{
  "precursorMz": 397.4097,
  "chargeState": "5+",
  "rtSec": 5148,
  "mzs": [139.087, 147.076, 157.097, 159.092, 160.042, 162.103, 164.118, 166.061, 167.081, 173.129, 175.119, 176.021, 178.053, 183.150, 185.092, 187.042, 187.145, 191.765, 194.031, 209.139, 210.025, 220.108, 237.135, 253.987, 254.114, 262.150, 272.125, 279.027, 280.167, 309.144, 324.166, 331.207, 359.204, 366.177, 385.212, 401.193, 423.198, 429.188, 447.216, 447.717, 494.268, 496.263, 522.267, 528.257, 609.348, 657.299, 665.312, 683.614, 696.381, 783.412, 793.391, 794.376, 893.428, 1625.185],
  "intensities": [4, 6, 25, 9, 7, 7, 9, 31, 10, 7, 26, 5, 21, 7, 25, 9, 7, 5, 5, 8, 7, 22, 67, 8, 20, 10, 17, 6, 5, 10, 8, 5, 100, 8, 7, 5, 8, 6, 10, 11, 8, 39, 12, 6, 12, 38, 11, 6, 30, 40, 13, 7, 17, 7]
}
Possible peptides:
1. VHSFGHLDPLPSSLHPSR - confident, 99%
PTMs: none
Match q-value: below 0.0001
Protein's organism: Leishmania tarentolae
Residues the ladder does not order: V1-H2, F4-G5, L7-D8, P9-P11
Labelled peaks:
int PS-CO: 157.097
int PS-H2O: 167.081
y1: 175.119
int PS: 185.092
a2: 209.139
b2: 237.135
int PSS-H2O: 254.114
y2: 262.150
int PSS: 272.125
b3: 324.166
y3: 359.204
int HLD: 366.177
int GHLD: 423.198
int HSFG: 429.188
b8^2+: 447.216
b8^2+ iso1: 447.717
y4: 496.263
int PSSLH: 522.267
b5: 528.257
y5: 609.348
b6: 665.312
y6: 696.381
y7: 783.412
b8: 893.428

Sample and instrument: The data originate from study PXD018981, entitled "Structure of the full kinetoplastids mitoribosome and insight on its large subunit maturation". The study covers Leishmania tarentolae and Trypanosoma cruzi cruzi. Digestion protease: trypsin. The mass spectrometer used was Q Exactive, with HCD as the fragmentation method.